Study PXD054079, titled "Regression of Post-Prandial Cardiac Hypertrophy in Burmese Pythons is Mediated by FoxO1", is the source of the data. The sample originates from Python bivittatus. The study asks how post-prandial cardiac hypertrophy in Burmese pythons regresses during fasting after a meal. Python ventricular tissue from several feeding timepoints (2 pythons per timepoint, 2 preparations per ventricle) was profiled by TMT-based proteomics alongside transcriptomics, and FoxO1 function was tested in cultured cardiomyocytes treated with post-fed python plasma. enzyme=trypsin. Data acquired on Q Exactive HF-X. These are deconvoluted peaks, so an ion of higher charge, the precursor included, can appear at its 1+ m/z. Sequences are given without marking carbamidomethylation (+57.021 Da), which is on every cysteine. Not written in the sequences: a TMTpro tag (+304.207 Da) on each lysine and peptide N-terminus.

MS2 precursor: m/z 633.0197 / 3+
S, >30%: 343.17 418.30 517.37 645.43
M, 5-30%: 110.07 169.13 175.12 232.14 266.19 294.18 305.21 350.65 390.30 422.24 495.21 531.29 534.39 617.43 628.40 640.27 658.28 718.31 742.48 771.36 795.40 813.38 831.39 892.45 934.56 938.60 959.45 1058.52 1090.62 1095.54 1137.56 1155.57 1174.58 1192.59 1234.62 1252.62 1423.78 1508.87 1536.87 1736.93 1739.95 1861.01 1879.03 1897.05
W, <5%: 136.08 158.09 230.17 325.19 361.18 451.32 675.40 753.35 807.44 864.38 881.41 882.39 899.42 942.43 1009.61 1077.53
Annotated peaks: no assignments
Rank 1: unknown
Neutral mass: 1896.037 Da